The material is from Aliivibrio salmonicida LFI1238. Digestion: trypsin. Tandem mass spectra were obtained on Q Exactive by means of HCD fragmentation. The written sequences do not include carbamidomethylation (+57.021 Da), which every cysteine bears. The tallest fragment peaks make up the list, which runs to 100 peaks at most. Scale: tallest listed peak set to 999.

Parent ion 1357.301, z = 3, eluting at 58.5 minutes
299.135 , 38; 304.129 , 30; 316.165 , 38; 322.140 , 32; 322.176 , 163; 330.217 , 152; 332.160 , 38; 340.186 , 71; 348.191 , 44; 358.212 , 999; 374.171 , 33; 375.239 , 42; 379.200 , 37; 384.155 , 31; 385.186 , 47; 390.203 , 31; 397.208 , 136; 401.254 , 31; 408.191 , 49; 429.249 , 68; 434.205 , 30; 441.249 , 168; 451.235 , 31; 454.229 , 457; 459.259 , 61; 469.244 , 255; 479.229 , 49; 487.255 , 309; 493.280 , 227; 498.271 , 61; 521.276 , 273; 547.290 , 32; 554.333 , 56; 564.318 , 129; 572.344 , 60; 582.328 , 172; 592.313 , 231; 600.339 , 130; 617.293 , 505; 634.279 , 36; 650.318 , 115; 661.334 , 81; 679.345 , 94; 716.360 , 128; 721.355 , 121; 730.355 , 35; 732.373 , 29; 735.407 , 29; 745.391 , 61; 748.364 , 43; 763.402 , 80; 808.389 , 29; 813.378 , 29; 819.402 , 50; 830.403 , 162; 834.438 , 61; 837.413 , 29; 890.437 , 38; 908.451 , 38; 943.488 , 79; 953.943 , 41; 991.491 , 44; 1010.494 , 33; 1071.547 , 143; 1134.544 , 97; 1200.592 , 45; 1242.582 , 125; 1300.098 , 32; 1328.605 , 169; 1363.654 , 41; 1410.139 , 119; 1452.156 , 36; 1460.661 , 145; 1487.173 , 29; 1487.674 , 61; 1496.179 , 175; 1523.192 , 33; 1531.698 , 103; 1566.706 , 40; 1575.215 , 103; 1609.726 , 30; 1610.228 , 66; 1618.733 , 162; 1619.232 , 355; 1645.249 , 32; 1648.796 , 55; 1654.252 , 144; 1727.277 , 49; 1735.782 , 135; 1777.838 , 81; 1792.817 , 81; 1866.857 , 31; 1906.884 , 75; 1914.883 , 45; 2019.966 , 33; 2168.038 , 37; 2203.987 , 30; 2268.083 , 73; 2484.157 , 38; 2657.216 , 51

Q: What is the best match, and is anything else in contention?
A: EIPFLYASSAATYGDTDTFIEEREYEGALNVYGYSK (confidence 99%)

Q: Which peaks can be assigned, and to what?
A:
397.208,y3+ +YSK
454.229,y4+ +G
617.293,y5+ +Y
716.360,y6+ +V
830.403,y7+ +N
943.488,y8+ +L
1071.547,y10+ +GA
1200.592,y11+ +E
1363.654,y12+ +Y
1648.796,y14+ +RE
1777.838,y15+ +E
1906.884,y16+ +E
953.943,y16++
2019.966,y17+ +I
1010.494,y17++
2268.083,y19+ +TF
1134.544,y19++
2484.157,y21+ +TD
1242.582,y21++
1300.098,y22++ +D
1328.605,y23++ +G
1410.139,y24++ +Y
1460.661,y25++ +T
1496.179,y26++ +A
1531.698,y27++ +A
1575.215,y28++ +S
1618.733,y29++ +S
1654.252,y30++ +A
1735.782,y31++ +Y
340.186,b3+ +EIP
487.255,b4+ +F
600.339,b5+ +L
763.402,b6+ +Y
834.438,b7+ +A
379.200,y3-H2O+
813.378,y7-NH3+
1452.156,y25-NH3++
1487.173,y26-H2O++
1487.674,y26-NH3++
1523.192,y27-NH3++
1566.706,y28-NH3++
1609.726,y29-H2O++
1610.228,y29-NH3++
1645.249,y30-H2O++
322.176,b3-H2O+
469.244,b4-H2O+
582.328,b5-H2O+
745.391,b6-H2O+
459.259,a4+
572.344,a5+
735.407,a6+
304.129,YAS-H2O internal
322.140,YAS internal
348.191,LYA internal
358.212,IPF internal
384.155,YGY internal
390.203,FIE internal
434.205,NVYG internal
521.276,PFLY internal
592.313,PFLYA internal
679.345,PFLYAS internal
1619.232,y29++ 13C